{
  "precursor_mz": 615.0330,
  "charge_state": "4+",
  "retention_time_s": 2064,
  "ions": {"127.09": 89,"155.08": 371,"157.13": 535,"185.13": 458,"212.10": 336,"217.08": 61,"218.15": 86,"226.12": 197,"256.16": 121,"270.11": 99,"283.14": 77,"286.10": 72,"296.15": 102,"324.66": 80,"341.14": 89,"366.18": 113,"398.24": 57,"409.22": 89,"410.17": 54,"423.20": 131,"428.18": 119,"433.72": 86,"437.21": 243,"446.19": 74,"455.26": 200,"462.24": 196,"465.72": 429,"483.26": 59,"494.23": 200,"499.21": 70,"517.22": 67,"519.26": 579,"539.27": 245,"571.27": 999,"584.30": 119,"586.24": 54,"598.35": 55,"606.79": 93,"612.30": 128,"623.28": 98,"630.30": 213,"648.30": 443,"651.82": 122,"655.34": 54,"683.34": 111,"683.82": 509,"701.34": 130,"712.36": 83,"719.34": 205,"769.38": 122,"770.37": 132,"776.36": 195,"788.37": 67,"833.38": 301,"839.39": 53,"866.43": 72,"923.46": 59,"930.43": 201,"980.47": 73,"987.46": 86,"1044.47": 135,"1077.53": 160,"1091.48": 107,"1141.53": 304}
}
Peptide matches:
#1 ALASGTEASSTDPGAPGGPGGAEGPM[+15.9949]AK	very strong, 99%
Mods: oxidation on M26
Elemental formula: C100H161N29O41S
Error: -3.9 ppm
Explained intensity: 89%
Species: Homo sapiens
Measured neutral mass: 2456.103 Da
Order taken from the database: A1-L2, S4-A8, S10-D12, P13-G14, P25-M26, A27-K28
Annotation:
y13++: 571.27
y5+: 519.26
a2+: 157.13
y16++: 683.82
b2+: 185.13
y6+: 648.30
y10++: 465.72
int PG: 155.08
int PGG: 212.10
y13+: 1141.53
y9+: 833.38
y13-CH4SO++: 539.27
int PGAPGG: 437.21
y7+: 719.34
y10+: 930.43
y5-CH4SO+: 455.26
y11++: 494.23
int PGA: 226.12
y4+: 462.24
y8+: 776.36
y13-CH4SO+: 1077.53
y12+: 1044.47
b9-H2O+: 770.37
int PGGPGG: 423.20
b8+: 701.34
b7-H2O+: 612.30
y9-CH4SO+: 769.38
y16-CH4SO++: 651.82
b3+: 256.16
y6-CH4SO+: 584.30
int PGGPG: 366.18
b8-H2O+: 683.34
b12+: 1091.48
int DPG: 270.11
y14++: 606.79
int PG-CO: 127.09
int DPGA: 341.14
y11+: 987.46
y2+: 218.15
y10-CH4SO++: 433.72
y8-CH4SO+: 712.36
y6++: 324.66
int GAPG: 283.14
y10-CH4SO+: 866.43
b9+: 788.37
int TD: 217.08
y11-CH4SO+: 923.46
b6-H2O+: 483.26
y4-CH4SO+: 398.24

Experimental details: Sample source (organism): Homo sapiens. Protein cleavage by trypsin. The peptide ions were fragmented by HCD.